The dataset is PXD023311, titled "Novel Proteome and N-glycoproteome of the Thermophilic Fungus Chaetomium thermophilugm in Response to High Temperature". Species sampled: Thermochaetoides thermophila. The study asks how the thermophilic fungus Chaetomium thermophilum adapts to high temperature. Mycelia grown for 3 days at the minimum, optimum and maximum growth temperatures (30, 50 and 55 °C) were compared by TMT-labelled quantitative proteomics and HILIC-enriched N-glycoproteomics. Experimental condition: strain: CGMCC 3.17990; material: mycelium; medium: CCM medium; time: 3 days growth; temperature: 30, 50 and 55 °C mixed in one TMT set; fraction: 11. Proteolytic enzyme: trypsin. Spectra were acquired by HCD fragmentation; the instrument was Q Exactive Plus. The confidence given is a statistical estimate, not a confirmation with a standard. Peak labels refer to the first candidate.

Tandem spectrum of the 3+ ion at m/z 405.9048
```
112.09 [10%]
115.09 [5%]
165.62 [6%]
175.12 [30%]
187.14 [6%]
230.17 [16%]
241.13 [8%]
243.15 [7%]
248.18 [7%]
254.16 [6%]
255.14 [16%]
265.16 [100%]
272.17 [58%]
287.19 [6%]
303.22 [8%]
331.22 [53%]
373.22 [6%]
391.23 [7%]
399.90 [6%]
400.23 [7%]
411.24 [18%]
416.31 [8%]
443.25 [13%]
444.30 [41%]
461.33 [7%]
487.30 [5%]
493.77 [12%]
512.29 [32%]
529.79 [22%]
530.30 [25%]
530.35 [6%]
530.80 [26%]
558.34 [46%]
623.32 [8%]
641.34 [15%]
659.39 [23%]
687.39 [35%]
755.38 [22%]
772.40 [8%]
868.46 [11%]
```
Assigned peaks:
175.12: y1+
272.17: y2+
265.16: y4++
772.40: y6+
443.25: y7++
331.22: b1+
444.30: b2+
558.34: b3+
687.39: b4+
254.16: y2-H2O+
255.14: y2-NH3+
411.24: y3-NH3+
512.29: y4-NH3+
641.34: y5-NH3+
755.38: y6-NH3+
868.46: y7-NH3+
303.22: a1+
416.31: a2+
530.35: a3+
659.39: a4+
399.90: p-H2O+++
400.23: p-NH3+++
112.09: imm(R-NH3)
230.17: whole tag
Best hit: [+229.1629]-TLNETRPR
Probability correct: 99%
Modified residues: a TMT 6/10/11-plex tag on the N-terminus
Chemical formula: C48[13C]4H91N16[15N]O16
Calculated monoisotopic mass: 1214.6934 Da
Precursor error: -0.7 ppm
Bond coverage: 6 of 7
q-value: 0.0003
Taxon: Chaetomium thermophilum
Observed mass: 1214.693 Da